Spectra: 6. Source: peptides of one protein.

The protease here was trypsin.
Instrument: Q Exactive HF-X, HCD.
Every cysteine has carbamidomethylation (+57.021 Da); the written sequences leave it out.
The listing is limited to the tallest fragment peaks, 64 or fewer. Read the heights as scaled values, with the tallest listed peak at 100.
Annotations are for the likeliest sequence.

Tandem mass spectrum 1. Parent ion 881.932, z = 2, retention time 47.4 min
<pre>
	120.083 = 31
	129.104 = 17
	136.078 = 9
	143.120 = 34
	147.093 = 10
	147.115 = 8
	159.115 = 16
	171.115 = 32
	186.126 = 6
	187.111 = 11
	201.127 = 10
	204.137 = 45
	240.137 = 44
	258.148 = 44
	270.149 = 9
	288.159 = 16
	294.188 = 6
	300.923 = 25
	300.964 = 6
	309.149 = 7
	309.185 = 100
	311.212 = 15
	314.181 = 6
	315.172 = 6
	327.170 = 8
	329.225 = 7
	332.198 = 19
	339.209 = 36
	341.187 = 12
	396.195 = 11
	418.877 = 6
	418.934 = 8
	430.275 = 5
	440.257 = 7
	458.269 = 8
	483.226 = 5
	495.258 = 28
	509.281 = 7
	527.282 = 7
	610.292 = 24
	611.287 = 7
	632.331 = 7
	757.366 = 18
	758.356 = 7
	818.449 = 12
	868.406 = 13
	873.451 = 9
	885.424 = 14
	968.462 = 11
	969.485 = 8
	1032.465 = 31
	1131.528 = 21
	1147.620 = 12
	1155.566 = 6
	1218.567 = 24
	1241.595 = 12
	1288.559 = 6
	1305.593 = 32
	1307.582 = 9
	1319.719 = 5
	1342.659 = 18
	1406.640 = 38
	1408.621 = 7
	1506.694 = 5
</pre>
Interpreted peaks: 147.115: y1 +K; 204.137: y2 +G; 332.198: y3 +Q; 495.258: y4 +Y; 610.292: y5 +D; 757.366: y6 +F; 885.424: y7 +Q; 1032.465: y8 +M[Oxidation]; 1131.528: y9 +V; 1218.567: y10 +S; 1305.593: y11 +S; 1406.640: y12 +T; 171.115: b2 +GI; 258.148: b3 +S; 458.269: b5 +VT; 632.331: b7 +SS; 129.104: y1-H2O; 186.126: y2-H2O; 187.111: y2-NH3; 315.172: y3-NH3; 868.406: y7-NH3; 968.462: y8-CH4SO; 1241.595: y11-CH4SO; 1288.559: y11-NH3; 240.137: b3-H2O; 339.209: b4-H2O; 440.257: b5-H2O; 527.282: b6-H2O; 143.120: a2; 430.275: a5; 201.127: internal IS; 270.149: internal SVT-H2O; 288.159: internal SVT; 120.083: imm(F); 136.078: imm(Y)
Best match: GISVTSSVM[Oxidation]QFDYQGK (confidence 99%)

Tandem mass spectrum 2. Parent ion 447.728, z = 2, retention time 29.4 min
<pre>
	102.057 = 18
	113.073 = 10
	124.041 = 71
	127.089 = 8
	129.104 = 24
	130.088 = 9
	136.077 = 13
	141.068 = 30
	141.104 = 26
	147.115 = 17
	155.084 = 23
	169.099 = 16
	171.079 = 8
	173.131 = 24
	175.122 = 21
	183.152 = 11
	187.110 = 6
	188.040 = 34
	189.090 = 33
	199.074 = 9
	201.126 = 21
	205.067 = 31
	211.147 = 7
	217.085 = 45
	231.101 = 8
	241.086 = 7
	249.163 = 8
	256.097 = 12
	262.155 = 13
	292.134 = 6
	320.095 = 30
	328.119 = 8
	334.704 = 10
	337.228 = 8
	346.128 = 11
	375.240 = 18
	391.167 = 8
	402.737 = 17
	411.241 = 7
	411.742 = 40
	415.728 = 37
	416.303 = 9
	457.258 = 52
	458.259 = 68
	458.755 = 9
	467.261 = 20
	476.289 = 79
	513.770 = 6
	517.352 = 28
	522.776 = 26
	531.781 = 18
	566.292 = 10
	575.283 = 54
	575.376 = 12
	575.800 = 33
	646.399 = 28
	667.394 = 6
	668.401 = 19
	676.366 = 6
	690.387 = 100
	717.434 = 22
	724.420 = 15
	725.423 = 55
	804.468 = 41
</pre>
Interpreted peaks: 175.122: y1 +R; 262.155: y2 +S; 375.240: y3 +L; 476.289: y4 +T; 690.387: y6 +DV; 205.067: b2 +GM[Oxidation]; 320.095: b3 +D; 141.068: b2-CH4SO; 256.097: b3-CH4SO; 415.728: precursor-CH4SO++
Best match: GM[Oxidation]DVTLSR (confidence 99%)

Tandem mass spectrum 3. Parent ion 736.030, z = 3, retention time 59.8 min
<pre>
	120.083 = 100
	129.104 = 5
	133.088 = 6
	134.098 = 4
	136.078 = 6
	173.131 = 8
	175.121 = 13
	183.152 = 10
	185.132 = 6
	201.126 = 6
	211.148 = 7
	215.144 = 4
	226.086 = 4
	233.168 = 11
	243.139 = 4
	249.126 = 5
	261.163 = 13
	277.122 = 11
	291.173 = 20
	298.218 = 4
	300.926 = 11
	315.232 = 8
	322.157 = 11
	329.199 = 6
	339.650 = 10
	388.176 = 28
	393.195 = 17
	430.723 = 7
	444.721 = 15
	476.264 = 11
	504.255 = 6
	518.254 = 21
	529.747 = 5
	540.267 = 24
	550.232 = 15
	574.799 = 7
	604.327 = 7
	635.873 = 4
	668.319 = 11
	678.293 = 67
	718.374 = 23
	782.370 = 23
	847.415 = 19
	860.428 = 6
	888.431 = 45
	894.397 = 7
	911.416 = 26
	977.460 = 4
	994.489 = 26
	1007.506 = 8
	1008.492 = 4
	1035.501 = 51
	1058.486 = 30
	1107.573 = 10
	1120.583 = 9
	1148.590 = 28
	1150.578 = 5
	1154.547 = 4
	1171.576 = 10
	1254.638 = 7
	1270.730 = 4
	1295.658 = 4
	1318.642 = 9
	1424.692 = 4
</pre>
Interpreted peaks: 175.121: y1 +R; 322.157: y2 +M[Oxidation]; 393.195: y3 +A; 540.267: y4 +F; 782.370: y6 +NQ; 911.416: y7 +E; 1058.486: y8 +F; 529.747: y8++; 1171.576: y9 +L; 1318.642: y10 +F; 550.232: b4; 678.293: b5 +Q; 339.650: b5++; 388.176: b6++ +P; 888.431: b7 +L; 444.721: b7++; 1035.501: b8 +F; 518.254: b8++; 1148.590: b9 +L; 574.799: b9++; 1295.658: b10 +F; 1424.692: b11 +E; 329.199: y3-CH4SO; 476.264: y4-CH4SO; 604.327: y5-CH4SO; 718.374: y6-CH4SO; 847.415: y7-CH4SO; 894.397: y7-NH3; 994.489: y8-CH4SO; 1107.573: y9-CH4SO; 1154.547: y9-NH3; 1254.638: y10-CH4SO; 1007.506: a8; 183.152: internal PL-CO; 211.148: internal PL; 233.168: internal LF-CO; 249.126: internal FE-CO; 261.163: internal LF; 277.122: internal FE; 504.255: internal LFEN; 120.083: imm(F); 136.078: imm(Y)
Best match: DRYDQPLFLFENQFAM[Oxidation]R (confidence 99%)

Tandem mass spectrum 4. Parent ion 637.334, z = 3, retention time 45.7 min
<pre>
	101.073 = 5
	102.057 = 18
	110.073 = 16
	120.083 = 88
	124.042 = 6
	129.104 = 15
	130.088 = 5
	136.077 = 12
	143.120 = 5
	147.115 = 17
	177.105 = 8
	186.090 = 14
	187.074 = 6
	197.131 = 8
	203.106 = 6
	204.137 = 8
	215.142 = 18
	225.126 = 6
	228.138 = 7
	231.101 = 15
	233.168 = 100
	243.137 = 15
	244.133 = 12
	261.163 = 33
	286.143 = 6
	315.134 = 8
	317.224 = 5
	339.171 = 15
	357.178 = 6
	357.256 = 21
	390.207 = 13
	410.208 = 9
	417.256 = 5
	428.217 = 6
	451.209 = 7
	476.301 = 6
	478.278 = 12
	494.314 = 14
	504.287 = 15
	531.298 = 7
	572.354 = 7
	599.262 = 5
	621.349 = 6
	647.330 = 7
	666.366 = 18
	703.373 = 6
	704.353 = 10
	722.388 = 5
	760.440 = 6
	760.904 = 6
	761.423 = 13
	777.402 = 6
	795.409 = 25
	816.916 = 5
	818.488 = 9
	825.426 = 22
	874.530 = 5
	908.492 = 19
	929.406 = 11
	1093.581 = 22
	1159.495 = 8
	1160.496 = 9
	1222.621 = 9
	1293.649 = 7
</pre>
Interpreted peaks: 147.115: y1 +K; 357.256: y3 +PI; 494.314: y4 +H; 666.366: y6 +GD; 795.409: y7 +E; 908.492: y8 +I; 1093.581: y10 +GQ; 1222.621: y11 +E; 1293.649: y12 +A; 647.330: y12++; 704.353: y13++ +N; 760.904: y14++ +L; 825.426: y15++ +E; 261.163: b2 +FI; 390.207: b3 +E; 129.104: y1-H2O; 130.088: y1-NH3; 476.301: y4-H2O; 777.402: y7-H2O; 816.916: y15-NH3++; 233.168: a2; 186.090: internal NA; 187.074: internal EG; 215.142: internal IE-CO; 225.126: internal IE-H2O; 228.138: internal LN; 243.137: internal IE; 315.134: internal NAE; 428.217: internal ELNA; 101.073: imm(Q); 102.057: imm(E); 110.073: imm(H); 120.083: imm(F)
Best match: FIELNAEGQIEGDHPIK (confidence 99%)

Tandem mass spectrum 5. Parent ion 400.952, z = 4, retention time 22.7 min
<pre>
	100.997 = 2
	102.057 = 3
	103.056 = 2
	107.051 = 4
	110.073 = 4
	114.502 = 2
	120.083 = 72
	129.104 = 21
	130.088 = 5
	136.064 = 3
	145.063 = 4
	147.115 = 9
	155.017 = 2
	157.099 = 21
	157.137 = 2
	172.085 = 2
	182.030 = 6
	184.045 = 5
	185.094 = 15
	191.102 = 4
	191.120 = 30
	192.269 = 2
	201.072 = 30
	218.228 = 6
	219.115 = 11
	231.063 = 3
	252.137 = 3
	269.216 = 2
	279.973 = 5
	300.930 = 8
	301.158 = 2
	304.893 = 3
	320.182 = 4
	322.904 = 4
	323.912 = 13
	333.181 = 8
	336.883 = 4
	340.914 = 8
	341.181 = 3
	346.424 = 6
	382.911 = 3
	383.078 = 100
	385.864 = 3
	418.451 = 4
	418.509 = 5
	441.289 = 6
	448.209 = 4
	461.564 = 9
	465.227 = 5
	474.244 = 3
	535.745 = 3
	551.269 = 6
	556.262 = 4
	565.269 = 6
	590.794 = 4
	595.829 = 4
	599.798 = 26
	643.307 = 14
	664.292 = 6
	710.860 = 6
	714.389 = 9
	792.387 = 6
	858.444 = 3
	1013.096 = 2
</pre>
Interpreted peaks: 147.115: y1 +K; 333.181: y3 +GE; 448.209: y4 +D; 664.292: y6 +TD; 792.387: y7 +K; 465.227: y8++ +H; 551.269: y10++ +TA; 599.798: y11++ +P; 643.307: y12++ +S; 461.564: y13+++ +P; 346.424: y13++++; 219.115: b2 +FA; 129.104: y1-H2O; 130.088: y1-NH3; 590.794: y11-H2O++; 191.120: a2; 102.057: imm(E); 110.073: imm(H); 120.083: imm(F)
Best match: FAPSPTAHKTDDGEK (confidence 99%)

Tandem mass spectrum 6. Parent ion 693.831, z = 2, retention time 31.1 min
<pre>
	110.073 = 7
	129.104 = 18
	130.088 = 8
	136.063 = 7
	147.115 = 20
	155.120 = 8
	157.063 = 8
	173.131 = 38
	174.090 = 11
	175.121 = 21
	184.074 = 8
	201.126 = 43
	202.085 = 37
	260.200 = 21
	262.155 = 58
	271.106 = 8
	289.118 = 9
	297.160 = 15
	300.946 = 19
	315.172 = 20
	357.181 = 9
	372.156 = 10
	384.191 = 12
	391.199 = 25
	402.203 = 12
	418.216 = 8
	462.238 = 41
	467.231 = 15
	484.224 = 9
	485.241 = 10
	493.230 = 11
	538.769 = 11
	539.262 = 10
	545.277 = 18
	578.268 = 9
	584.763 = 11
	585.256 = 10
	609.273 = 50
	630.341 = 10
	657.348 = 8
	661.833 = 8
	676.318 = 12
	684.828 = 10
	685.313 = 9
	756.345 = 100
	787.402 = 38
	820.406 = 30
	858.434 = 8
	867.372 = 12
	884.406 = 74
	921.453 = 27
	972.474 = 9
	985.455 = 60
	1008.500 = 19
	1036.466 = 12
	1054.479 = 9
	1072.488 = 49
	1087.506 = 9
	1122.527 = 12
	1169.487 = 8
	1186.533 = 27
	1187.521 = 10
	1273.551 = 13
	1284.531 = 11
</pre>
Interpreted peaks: 175.121: y1 +R; 262.155: y2 +S; 391.199: y3 +E; 462.238: y4 +A; 609.273: y5 +M[Oxidation]; 756.345: y6 +F; 884.406: y7 +Q; 985.455: y8 +T; 493.230: y8++; 1072.488: y9 +S; 1186.533: y10 +N; 201.126: b2 +LS; 315.172: b3 +N; 402.203: b4 +S; 545.277: y5-CH4SO; 820.406: y7-CH4SO; 867.372: y7-NH3; 921.453: y8-CH4SO; 484.224: y8-H2O++; 1054.479: y9-H2O; 1122.527: y10-CH4SO; 584.763: y10-H2O++; 585.256: y10-NH3++; 297.160: b3-H2O; 384.191: b4-H2O; 485.241: b5-H2O; 173.131: a2; 661.833: precursor-CH4SO++; 684.828: precursor-H2O++; 685.313: precursor-NH3++; 174.090: internal SN-CO; 184.074: internal SN-H2O; 202.085: internal SN; 271.106: internal SNS-H2O; 289.118: internal SNS
Best match: LSNSTQFM[Oxidation]AESR (confidence 99%)

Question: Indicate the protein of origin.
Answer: Peptide chain release factor 3 (prfC, A0AAW9K0V8, Carnobacterium maltaromaticum).

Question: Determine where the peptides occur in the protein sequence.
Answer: GISVTSSVMQFDYQGK (66-81), FIELNAEGQIEGDHPIK (202-218), FAPSPTAHKTDDGEK (274-288), GMDVTLSR (328-335), LSNSTQFMAESR (342-353), DRYDQPLFLFENQFAMR (494-510).

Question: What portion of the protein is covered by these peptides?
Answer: The sequence coverage is 85 of 525 residues, equal to 16%.